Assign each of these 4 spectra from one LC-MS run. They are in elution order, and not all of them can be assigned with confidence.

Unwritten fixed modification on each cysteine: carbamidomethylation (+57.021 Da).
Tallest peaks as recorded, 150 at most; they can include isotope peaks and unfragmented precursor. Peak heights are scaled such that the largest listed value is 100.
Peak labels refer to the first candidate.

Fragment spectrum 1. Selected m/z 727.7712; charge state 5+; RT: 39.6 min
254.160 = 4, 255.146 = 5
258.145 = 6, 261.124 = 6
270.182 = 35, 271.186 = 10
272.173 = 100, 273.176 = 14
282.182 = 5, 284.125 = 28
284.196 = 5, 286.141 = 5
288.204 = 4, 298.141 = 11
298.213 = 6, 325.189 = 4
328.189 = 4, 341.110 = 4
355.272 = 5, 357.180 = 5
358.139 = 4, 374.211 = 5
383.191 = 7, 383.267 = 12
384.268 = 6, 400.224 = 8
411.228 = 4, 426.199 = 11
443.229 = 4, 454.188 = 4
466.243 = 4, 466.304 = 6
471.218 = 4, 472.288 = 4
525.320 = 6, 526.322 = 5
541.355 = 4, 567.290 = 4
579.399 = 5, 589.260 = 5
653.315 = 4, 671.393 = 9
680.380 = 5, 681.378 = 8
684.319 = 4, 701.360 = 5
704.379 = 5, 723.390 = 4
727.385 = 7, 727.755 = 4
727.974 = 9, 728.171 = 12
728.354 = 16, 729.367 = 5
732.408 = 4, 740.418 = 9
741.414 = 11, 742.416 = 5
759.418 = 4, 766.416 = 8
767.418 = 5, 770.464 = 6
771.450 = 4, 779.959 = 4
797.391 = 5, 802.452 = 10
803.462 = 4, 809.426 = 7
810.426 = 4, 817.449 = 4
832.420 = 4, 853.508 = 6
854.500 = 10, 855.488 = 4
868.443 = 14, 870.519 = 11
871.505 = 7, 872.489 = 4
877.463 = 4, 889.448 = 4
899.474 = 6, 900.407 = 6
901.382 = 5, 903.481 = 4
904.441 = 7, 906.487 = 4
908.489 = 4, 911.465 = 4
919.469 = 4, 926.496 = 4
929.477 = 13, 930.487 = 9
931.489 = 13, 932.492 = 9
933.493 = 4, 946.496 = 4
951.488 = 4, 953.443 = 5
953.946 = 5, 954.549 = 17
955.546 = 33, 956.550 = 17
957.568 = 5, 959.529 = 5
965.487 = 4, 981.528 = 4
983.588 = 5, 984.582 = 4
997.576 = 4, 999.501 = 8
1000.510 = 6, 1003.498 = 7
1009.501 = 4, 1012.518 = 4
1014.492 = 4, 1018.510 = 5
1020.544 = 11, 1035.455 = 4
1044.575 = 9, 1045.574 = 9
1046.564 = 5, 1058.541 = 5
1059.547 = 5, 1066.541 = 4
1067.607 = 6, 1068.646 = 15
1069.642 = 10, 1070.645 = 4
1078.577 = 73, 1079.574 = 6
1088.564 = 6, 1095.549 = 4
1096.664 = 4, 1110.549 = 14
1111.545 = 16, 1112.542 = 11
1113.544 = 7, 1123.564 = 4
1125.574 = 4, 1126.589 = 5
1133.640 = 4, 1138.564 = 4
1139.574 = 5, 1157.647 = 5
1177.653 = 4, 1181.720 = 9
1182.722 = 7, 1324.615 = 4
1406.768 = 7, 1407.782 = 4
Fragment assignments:
272.173: y2
273.176: y2 13C
671.393: y6
770.464: y7
258.145: y4++
899.474: y16-NH3++
255.146: y2-NH3
443.229: a5
358.139: b4
1096.664: y10
997.576: y9
454.188: b5-NH3
471.218: b5
341.110: b4-NH3
Match: GGENIYPAELEDFFHTHPQVQEVQVVGVKDPR 60%

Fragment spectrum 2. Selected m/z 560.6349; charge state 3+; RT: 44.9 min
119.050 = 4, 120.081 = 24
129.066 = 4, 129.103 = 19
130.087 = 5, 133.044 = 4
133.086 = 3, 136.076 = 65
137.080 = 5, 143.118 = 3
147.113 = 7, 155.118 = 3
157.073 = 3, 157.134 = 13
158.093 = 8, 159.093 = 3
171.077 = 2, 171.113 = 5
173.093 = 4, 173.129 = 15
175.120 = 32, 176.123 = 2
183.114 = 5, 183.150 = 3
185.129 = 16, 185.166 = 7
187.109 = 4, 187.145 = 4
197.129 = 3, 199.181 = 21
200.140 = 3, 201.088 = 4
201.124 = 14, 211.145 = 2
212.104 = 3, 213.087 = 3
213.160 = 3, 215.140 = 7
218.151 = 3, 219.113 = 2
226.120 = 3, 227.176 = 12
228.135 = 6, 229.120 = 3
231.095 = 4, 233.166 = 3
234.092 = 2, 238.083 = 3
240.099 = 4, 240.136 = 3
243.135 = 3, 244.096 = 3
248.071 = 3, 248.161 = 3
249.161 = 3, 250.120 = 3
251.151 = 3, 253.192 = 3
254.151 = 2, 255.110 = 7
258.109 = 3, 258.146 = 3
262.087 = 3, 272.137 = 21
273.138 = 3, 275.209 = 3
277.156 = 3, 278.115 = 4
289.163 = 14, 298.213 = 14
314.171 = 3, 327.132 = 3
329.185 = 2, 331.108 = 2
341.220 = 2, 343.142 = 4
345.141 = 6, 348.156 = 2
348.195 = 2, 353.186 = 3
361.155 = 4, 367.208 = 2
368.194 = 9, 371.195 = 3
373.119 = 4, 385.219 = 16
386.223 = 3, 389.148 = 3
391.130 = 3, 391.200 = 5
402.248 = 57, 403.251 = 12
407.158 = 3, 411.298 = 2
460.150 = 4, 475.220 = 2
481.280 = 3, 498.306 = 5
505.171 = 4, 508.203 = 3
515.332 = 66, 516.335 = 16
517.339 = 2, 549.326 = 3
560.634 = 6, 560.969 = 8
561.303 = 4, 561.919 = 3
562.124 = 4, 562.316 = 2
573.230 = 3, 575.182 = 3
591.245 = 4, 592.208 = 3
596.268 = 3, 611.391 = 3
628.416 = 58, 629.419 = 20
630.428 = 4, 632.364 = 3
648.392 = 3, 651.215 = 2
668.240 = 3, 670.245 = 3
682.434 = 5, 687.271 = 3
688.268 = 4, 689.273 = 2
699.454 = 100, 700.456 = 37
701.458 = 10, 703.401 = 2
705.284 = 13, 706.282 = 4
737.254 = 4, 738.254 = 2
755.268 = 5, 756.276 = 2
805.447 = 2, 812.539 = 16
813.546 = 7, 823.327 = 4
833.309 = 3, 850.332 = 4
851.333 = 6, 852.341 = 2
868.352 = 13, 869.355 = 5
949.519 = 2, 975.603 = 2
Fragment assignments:
699.454: y6
515.332: y4
136.076: immonium Y
628.416: y5
402.248: y3
700.456: y6 13C
175.120: y1
199.181: internal LI-CO
272.137: y2-NH3
629.419: y5 13C
516.335: y4 13C
812.539: y7
185.129: internal LA
385.219: y3-NH3
173.129: a2
289.163: y2
298.213: internal LAL
201.124: b2
157.134: internal LA-CO
705.284: b6
868.352: b7
227.176: internal LI
403.251: y3 13C
701.458: y6 13C2
158.093: y1-NH3
560.969: prec+++ 13C
813.546: y7 13C
560.634: prec+++
228.135: internal LN
345.141: internal TEN
851.333: b7-NH3
137.080: immonium Y 13C
498.306: y4-NH3
869.355: b7 13C
682.434: y6-NH3
183.114: b2-H2O
391.200: internal NYL
706.282: b6 13C
343.142: b3-H2O
561.303: prec+++ 13C2
133.044: immonium C(cam)
505.171: internal CTEN
630.428: y5 13C2
373.119: internal CTE-H2O
278.115: internal NY
688.268: b6-NH3
361.155: b3
591.245: b5
249.161: internal YL-CO
262.087: internal CT
573.230: b5-H2O
250.120: internal NY-CO
508.203: internal TENY
386.223: y3-NH3 13C
248.071: internal SC
244.096: internal EN
611.391: y5-NH3
407.158: internal ENY
391.130: internal CTE
200.140: internal LN-CO
273.138: y2-NH3 13C
277.156: internal YL
389.148: internal ENY-H2O
327.132: internal TEN-H2O
176.123: y1 13C
689.273: b6-NH3 13C
517.339: y4 13C2
852.341: b7-NH3 13C
411.298: internal LALI
975.603: y8
341.220: internal ILN
234.092: internal CT-CO
348.195: internal YLA
Match: LSCTENYLALILNR 99%
Molecular formula: C73H122N20O23S

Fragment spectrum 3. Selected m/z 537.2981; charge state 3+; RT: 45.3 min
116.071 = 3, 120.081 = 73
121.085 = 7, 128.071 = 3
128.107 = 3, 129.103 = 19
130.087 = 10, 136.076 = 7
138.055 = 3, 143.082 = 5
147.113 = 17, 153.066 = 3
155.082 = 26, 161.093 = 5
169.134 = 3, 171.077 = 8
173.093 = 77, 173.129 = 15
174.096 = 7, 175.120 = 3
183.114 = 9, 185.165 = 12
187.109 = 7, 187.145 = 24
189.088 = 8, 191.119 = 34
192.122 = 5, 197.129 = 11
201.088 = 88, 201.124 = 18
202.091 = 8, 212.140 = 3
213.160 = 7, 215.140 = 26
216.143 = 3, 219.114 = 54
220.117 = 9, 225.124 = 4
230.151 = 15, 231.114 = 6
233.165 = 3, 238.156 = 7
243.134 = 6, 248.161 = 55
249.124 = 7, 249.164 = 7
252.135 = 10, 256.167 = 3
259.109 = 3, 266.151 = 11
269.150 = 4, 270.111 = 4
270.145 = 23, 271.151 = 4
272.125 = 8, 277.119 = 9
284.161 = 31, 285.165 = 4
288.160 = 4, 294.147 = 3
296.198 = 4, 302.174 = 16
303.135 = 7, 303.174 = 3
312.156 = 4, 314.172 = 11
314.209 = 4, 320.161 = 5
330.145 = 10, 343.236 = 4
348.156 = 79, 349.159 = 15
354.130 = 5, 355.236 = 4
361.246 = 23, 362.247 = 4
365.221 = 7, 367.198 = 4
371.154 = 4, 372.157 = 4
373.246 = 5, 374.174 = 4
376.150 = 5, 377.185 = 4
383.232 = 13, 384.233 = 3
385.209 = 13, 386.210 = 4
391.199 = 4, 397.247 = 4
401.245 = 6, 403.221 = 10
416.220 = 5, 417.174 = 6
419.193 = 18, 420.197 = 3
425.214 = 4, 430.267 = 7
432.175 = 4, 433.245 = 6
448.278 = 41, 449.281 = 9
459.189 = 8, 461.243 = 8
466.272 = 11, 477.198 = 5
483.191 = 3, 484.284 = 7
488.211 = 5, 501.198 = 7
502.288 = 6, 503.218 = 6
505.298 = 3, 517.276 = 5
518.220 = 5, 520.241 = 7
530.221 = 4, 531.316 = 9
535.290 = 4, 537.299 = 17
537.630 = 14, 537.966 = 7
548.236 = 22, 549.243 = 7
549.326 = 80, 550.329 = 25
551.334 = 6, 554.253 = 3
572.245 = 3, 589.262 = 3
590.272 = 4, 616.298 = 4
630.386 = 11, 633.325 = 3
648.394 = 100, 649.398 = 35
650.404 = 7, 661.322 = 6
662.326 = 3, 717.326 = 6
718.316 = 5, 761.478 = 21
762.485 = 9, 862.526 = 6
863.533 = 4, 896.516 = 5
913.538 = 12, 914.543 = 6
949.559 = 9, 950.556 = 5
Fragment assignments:
648.394: y6
201.088: b2
549.326: y5
348.156: b3
173.093: a2
120.081: immonium F
248.161: y2
219.114: internal FA
448.278: y4
649.398: y6 13C
191.119: internal FA-CO
284.161: internal IST-H2O
215.140: internal TI
550.329: y5 13C
187.145: internal TI-CO
361.246: y3
548.236: b5
761.478: y7
129.103: y1-H2O
419.193: b4
201.124: internal IS
147.113: y1
537.299: prec+++
302.174: internal IST
349.159: b3 13C
230.151: y2-H2O
173.129: internal IS-CO
537.630: prec+++ 13C
185.165: internal IV-CO
197.129: internal TI-H2O
630.386: y6-H2O
314.172: internal AEI
403.221: internal TSLT
330.145: b3-H2O
130.087: y1-NH3
949.559: y9
183.114: internal IS-H2O
449.281: y4 13C
220.117: internal FA 13C
531.316: y5-H2O
277.119: internal EF
762.485: y7 13C
202.091: b2 13C
189.088: internal ST
461.243: internal FAEI
171.077: internal ST-H2O
213.160: internal IV
549.243: b5 13C
121.085: immonium F 13C
249.164: y2 13C
430.267: y4-H2O
537.966: prec+++ 13C2
249.124: internal EF-CO
650.404: y6 13C2
174.096: a2 13C
520.241: a5
661.322: b6
862.526: y8
551.334: y5 13C2
243.134: internal EI
950.556: y9 13C
320.161: a3
477.198: internal EFAE
192.122: internal FA-CO 13C
161.093: internal ST-CO
225.124: internal EI-H2O
296.198: internal TIV-H2O
863.533: y8 13C
530.221: b5-H2O
314.209: internal TIV
343.236: y3-H2O
391.199: a4
285.165: internal IST-H2O 13C
362.247: y3 13C
216.143: internal TI 13C
633.325: a6
420.197: b4 13C
259.109: internal EF-H2O
662.326: b6 13C
116.071: y2-NH3++
303.174: internal IST 13C
Match: AEFAEISTIVTSLTK 99%
Molecular formula: C72H120N16O25

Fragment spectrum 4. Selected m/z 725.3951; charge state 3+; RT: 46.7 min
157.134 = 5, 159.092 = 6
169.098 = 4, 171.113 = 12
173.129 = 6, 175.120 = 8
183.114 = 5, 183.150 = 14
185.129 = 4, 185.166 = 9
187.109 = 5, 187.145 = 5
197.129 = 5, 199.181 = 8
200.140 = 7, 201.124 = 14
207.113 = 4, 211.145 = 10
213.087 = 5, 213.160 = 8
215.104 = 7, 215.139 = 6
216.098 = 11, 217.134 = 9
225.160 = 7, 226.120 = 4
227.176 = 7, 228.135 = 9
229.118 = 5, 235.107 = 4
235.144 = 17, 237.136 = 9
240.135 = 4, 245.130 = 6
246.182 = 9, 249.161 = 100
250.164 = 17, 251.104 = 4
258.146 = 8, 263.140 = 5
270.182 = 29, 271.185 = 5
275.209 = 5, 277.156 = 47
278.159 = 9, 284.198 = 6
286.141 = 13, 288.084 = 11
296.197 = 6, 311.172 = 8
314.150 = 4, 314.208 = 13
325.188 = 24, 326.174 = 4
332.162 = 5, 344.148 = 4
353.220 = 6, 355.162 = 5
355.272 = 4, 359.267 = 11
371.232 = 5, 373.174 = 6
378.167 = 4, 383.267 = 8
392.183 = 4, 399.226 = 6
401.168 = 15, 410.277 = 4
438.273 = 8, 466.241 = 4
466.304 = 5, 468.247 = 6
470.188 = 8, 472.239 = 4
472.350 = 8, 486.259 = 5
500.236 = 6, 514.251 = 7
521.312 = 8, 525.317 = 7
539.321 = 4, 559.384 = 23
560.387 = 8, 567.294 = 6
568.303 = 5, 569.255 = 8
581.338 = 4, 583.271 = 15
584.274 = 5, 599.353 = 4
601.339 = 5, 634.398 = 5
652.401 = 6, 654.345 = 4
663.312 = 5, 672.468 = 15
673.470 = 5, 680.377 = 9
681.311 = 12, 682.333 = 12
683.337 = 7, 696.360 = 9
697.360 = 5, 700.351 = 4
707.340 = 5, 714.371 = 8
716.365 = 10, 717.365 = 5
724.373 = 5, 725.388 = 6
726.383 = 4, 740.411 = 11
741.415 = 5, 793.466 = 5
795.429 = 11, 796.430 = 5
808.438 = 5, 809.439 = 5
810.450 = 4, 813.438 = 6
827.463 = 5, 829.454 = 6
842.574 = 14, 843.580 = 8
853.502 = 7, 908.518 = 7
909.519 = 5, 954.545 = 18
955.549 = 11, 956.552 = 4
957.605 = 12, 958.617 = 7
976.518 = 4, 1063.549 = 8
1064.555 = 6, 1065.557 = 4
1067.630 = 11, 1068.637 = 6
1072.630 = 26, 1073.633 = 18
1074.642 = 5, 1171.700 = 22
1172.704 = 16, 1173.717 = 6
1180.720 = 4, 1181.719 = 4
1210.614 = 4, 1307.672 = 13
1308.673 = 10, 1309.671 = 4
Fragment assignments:
1307.672: y10
216.098: b2
1308.673: y10 13C
716.365: y5
1063.549: y8
438.273: y3
1064.555: y8 13C
725.388: prec+++
829.454: y6
601.339: y4
809.439: y13-NH3++
717.365: y5 13C
275.209: y2
1309.671: y10 13C2
976.518: y7
654.345: y10++
1065.557: y8 13C2
1210.614: y9
Match: TNPLNITLPFSFIDYYKK 90%
Molecular formula: C105H156N22O28
Apparently also in the isolation window: IYVDDGLISLLVK/2 at m/z 724.43, with y2 246.182, b2 277.156, y3 359.267, y4 472.350, y5 559.384, y6 672.468, y8 842.574, y9 957.605, y10 1072.630, y11 1171.700

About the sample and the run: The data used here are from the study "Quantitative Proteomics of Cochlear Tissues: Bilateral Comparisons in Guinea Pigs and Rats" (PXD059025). The study's record names Rattus norvegicus and Cavia porcellus. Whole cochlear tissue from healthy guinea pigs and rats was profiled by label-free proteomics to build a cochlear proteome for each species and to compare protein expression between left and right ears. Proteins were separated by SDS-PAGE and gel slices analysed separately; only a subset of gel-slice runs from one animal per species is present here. Whole cochlea protein extraction, SDS-PAGE separation (about 90 µg protein), in-gel trypsin digestion of gel slices; nanoLC (UltiMate 3000) on Q Exactive Orbitrap, data-dependent top-10 MS/MS, label-free. Experimental condition: run type: fraction series; material: cochlea (whole tissue); health: healthy; extract: SDS-PAGE in-gel trypsin digest; fraction: gel slice 4. Protease used: trypsin. Note that the data were acquired on Q Exactive with HCD fragmentation.